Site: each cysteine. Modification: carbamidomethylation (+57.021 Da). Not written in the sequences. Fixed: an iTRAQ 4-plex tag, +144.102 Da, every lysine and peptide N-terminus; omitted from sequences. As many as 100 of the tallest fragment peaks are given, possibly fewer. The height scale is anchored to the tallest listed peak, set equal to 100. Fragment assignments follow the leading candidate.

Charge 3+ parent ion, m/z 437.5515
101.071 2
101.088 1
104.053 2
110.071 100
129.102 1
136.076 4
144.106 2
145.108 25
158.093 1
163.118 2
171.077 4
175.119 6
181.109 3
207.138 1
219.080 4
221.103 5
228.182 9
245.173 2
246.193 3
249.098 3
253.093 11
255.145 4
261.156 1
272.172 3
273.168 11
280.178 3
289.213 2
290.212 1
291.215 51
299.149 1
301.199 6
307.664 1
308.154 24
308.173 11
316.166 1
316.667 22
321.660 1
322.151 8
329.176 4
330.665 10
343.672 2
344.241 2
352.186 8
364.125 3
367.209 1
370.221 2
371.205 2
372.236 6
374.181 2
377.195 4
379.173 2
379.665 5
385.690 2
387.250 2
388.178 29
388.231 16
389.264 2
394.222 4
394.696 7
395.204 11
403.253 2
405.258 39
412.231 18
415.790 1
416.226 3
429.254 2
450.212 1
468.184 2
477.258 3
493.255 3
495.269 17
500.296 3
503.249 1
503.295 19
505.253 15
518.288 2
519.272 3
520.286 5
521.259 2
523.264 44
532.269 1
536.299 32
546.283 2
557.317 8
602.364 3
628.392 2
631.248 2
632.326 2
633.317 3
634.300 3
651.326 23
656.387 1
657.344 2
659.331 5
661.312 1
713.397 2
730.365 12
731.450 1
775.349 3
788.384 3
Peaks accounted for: 291.215 = y1 +K; 405.258 = y2 +N; 536.299 = y3 +M; 651.326 = y4 +D; 788.384 = y5 +H; 394.696 = y5^2+; 308.173 = b1 +Y; 395.204 = b2 +S; 523.264 = b3 +Q; 330.665 = b4^2+ +H; 775.349 = b5 +D; 388.178 = b5^2+; 387.250 = y2-H2O; 388.231 = y2-NH3; 518.288 = y3-H2O; 519.272 = y3-NH3; 633.317 = y4-H2O; 634.300 = y4-NH3; 385.690 = y5-H2O^2+; 450.212 = y6-NH3^2+; 377.195 = b2-H2O; 505.253 = b3-H2O; 321.660 = b4-H2O^2+; 322.151 = b4-NH3^2+; 379.173 = b5-H2O^2+; 379.665 = b5-NH3^2+; 280.178 = a1; 367.209 = a2; 495.269 = a3; 253.093 = HD internal; 468.184 = SQHD internal; 101.071 = imm. Q; 104.053 = imm. M; 110.071 = imm. H; 136.076 = imm. Y; 145.108 = whole tag
Call: YSQHDMNK, firm
Mods: only the fixed ones | Molecular formula: C50[13C]6H87N15[15N]2O17S | Intensity explained: 65% | Bond coverage: 7 of 7 | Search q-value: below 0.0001 | Source protein: Annexin A1 (Anxa1, P10107) | Location: 243-250 | Species: Mus musculus | Order taken from the database: none

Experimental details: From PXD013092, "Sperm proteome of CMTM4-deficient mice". Sampled organism(s): Mus musculus. Recorded for this sample: material: sperm; itraq mix: Cmtm4 knockout and wild type. Digestion was done with trypsin. The instrument used was Q Exactive.